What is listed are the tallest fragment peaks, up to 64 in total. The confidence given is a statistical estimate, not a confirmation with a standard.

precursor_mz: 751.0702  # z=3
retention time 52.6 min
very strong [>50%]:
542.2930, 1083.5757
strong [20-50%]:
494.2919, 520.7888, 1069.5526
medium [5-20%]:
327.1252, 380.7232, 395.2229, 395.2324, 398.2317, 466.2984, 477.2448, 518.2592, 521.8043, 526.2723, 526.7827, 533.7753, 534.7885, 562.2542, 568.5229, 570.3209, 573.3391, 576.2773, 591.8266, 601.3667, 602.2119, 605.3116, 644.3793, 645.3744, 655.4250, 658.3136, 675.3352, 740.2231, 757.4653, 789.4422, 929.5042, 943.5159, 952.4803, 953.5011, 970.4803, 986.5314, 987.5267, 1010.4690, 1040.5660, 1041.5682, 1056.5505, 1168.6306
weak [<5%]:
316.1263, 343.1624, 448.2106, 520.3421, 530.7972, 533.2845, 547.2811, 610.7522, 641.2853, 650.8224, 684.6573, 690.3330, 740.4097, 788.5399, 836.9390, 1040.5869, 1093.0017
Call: VGINYQPPTVVPGGDLAK(+43.01)VQR, 90%
Elemental formula: C100H163N29O30
Monoisotopic mass: 2250.2121 Da
Precursor mass error: -10.3 ppm
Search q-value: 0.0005
Observed mass: 2250.189 Da
Order not fixed by the main ion series: V1-Y5, P8-T9, G14-D15, K18-R21
Peak annotations: 542.2930 = y10 2+, 1083.5757 = y10, 494.2919 = PPTVV internal, 1069.5526 = b10, 970.4803 = b9, 644.3793 = y5, 675.3352 = b6, 1168.6306 = b11, 658.3136 = b6-NH3, 327.1252 = PGGD internal, 573.3391 = y4, 533.7753 = y10-NH3 2+, 986.5314 = y9, 952.4803 = b9-H2O, 395.2229 = PPTV internal, 591.8266 = y11 2+, 757.4653 = y6, 929.5042 = y8, 533.2845 = y10-H2O 2+, 740.4097 = y14 2+, 547.2811 = b5, 448.2106 = GINY internal

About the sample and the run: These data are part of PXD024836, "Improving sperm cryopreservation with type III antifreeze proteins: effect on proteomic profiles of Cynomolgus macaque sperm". Sample details: organism: Macaca fascicularis; material: sperm. Enzymatic digestion was performed using trypsin. Data acquired on timsTOF Pro.